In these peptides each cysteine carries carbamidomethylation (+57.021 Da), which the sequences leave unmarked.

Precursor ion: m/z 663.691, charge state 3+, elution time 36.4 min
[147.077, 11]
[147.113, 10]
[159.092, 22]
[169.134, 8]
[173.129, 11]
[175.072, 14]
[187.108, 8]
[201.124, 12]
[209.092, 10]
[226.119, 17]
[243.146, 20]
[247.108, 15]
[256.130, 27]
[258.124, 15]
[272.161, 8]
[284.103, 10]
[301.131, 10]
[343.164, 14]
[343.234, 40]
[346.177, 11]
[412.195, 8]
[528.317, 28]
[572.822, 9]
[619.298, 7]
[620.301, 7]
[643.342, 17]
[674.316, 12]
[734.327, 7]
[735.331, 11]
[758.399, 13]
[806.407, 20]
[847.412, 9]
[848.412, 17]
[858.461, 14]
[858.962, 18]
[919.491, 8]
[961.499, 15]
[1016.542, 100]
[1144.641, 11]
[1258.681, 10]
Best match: SSVSLAWNKPIYDGGAPVK
P(correct): 0.99
Molecular formula: C91H141N23O27 | Intensity explained: 77% | Precursor neutral mass: 1988.051 Da | Residues the ladder does not order: S4-L5, A6-W7, G14-A16, P17-V18
Assignments: 147.113 -> y1; 343.234 -> y3; 528.317 -> y6; 643.342 -> y7; 806.407 -> y8; 919.491 -> y9; 1016.542 -> y10; 1144.641 -> y11; 572.822 -> y11^2; 1258.681 -> y12; 758.399 -> y14^2; 858.461 -> y16^2; 175.072 -> b2; 256.130 -> b3-H2O; 343.164 -> b4-H2O; 147.077 -> a2; 173.129 -> int. SL-CO; 187.108 -> int. SV; 201.124 -> int. SL; 226.119 -> int. GAP; 243.146 -> int. NK; 258.124 -> int. AW; 272.161 -> int. SLA; 301.131 -> int. WN; 159.092 -> W immonium; 858.962 -> y16^2 13C

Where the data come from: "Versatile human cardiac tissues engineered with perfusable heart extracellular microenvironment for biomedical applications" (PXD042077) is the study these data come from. Taxon: Sus scrofa domesticus. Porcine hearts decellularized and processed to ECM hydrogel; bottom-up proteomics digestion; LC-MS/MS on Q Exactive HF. Experimental condition: material: decellularized heart extracellular matrix hydrogel. For digestion, trypsin was used. Instrument: Q Exactive HF (fragmentation by HCD).